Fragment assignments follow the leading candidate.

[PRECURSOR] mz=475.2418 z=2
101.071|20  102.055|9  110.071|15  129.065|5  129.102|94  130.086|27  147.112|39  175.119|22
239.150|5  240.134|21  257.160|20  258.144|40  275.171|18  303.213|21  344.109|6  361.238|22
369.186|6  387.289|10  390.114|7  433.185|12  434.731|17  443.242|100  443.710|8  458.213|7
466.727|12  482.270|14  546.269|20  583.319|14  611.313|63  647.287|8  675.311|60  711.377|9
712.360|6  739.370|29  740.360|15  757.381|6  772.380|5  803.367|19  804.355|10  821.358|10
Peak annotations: y1 +K at 147.11 | y2 +Q at 275.17 | b3 +RM(ox)E at 433.19 | b4 +L at 546.27 | b5 +E at 675.31 | b6 +Q at 803.37 | y1-H2O at 129.10 | y1-NH3 at 130.09 | y2-H2O at 257.16 | y2-NH3 at 258.14 | b3-CH4SO at 369.19 | b4-CH4SO at 482.27 | b5-CH4SO at 611.31 | b6-CH4SO at 739.37 | prec-CH4SO²⁺ at 443.24 | prec-NH3²⁺ at 466.73 | Q immonium at 101.07 | E immonium at 102.06
Plausible peptides: {"RM(ox)ELEQK": "almost certain"}
Formula: C38H68N12O14S; Intensity explained: 71%; Backbone bonds with an ion: 4 of 6; Source protein: GRAM domain-containing protein 4 (GRAMD4, Q6IC98); Protein positions: 121-127; Species: Homo sapiens; Residues the ladder does not order: R1-E3

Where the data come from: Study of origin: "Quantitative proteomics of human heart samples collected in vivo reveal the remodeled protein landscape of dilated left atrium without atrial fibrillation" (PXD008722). The sample comes from Homo sapiens. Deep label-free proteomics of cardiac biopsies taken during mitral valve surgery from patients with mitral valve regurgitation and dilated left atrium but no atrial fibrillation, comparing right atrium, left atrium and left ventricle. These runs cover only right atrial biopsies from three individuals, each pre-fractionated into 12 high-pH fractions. The sample: material: right atrium biopsy; clinical group: mitral valve regurgitation; fraction: 11. The peptides result from digestion with trypsin. Mass spectrometer Q Exactive, fragmentation HCD.